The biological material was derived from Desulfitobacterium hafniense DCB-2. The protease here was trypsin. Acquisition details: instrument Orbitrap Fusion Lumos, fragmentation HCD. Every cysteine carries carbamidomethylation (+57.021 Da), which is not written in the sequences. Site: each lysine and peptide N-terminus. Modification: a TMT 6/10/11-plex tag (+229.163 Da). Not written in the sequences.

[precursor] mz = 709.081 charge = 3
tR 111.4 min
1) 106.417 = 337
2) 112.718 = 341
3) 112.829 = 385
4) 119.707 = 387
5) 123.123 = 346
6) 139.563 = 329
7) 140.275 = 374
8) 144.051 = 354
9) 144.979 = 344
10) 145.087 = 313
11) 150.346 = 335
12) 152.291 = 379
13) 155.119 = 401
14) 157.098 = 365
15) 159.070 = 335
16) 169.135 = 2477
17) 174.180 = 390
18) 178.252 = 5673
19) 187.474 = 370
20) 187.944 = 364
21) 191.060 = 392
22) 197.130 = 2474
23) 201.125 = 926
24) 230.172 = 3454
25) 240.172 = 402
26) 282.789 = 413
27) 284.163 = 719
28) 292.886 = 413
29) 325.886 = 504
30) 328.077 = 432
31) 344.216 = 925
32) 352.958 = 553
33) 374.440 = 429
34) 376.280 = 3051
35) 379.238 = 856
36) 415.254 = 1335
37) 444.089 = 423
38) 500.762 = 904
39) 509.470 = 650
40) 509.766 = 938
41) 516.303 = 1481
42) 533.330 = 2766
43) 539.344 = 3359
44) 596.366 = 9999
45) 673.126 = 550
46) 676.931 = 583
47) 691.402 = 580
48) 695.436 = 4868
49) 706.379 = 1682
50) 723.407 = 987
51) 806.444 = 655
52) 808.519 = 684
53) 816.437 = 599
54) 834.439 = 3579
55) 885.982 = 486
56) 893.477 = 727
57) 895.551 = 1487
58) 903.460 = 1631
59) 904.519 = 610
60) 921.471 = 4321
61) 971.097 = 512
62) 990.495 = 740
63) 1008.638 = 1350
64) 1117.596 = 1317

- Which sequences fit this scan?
  NATW[Trp->Kynurenin]QSPVLSLVGYK (0.90)

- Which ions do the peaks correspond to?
  157.098 int VG | 169.135 int PV-CO | 197.130 int PV | 201.125 int LS | 230.172 whole tag | 284.163 int SPV | 344.216 b1+ | 376.280 y1+ | 415.254 b2+ | 516.303 b3+ | 539.344 y2+ | 596.366 y3+ | 695.436 y4+ | 706.379 b4+ | 806.444 a5+ | 808.519 y5+ | 834.439 b5+ | 893.477 a6+ | 895.551 y6+ | 903.460 b6-H2O+ | 921.471 b6+ | 1008.638 y7+ | 1117.596 b8+

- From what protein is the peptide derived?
  Molydopterin dinucleotide-binding region (Dhaf_1904, B8FQQ5), residues 137 to 151.

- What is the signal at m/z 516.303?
  Peak m/z 516.303 -> b3+: the first 3 residues (NAT), charge 1+.

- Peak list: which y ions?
  y1, y2, y3, y4, y5, y6 and y7.